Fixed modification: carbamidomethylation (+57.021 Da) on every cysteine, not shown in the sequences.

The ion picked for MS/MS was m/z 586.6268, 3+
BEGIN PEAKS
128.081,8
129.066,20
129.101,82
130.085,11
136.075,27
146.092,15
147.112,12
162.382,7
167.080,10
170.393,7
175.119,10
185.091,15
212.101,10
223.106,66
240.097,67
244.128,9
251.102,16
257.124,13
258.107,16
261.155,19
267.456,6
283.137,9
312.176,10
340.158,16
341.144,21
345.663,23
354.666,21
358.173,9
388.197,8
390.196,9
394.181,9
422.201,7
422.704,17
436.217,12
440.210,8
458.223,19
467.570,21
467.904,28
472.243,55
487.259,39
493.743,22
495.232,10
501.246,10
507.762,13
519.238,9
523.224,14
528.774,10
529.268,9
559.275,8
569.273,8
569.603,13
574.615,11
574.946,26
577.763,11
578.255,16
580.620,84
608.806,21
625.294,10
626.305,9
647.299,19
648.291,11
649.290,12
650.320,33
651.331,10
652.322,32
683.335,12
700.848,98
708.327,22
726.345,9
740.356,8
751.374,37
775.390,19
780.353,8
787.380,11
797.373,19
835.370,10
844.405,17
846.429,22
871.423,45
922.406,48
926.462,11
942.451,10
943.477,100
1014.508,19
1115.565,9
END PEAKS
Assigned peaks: y8 = 943.477, y13^2 = 700.848, precursor-H2O^3 = 580.620, y1-H2O = 129.101, b2-NH3 = 240.097, y8^2 = 472.243, y14^2 = 751.374, y12^2 = 652.322, y13^3 M+1 = 467.904, y7 = 846.429, b3-NH3 = 341.144, y13^3 = 467.570, y11^2 = 608.806, y2 = 261.155, y9 = 1014.508, internal PSTTA = 458.223, y5 = 647.299, y6 = 775.390, b8-H2O = 797.373, b3-H2O = 340.158, internal QE = 258.107, internal PS = 185.091, y9^2 = 507.762, b2 = 257.124, internal PAKQEE = 683.335, y1 = 147.112, y1-NH3 = 130.085, y8-NH3 = 926.462, internal PS-H2O = 167.080, b6-H2O = 625.294, y2-NH3 = 244.128, y4 = 519.238, b7-H2O = 726.345, y10 = 1115.565, y3 = 390.196, b3 = 358.173, y6^2 = 388.197, b14-H2O^2 = 740.356
Rank 1: QQTPSTTAPAKQEENK
Confidence: confident
Chemical formula: C72H120N22O29
Theoretical neutral mass: 1756.8592 Da
Mass error: -0.3 ppm
Share of listed intensity explained: 57%
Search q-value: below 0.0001
Organism: Caenorhabditis elegans
Precursor neutral mass: 1756.859 Da
Order taken from the database: none

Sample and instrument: Species: Caenorhabditis elegans. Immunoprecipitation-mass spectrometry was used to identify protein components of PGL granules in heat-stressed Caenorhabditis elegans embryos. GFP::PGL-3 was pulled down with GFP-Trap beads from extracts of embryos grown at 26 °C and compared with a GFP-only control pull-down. Sample conditions: material: embryos; treatment: heat stress (26 °C); extract: GFP-Trap immunoprecipitation. The digestion used trypsin. Note that the data were acquired on Orbitrap Exploris 480 with HCD fragmentation.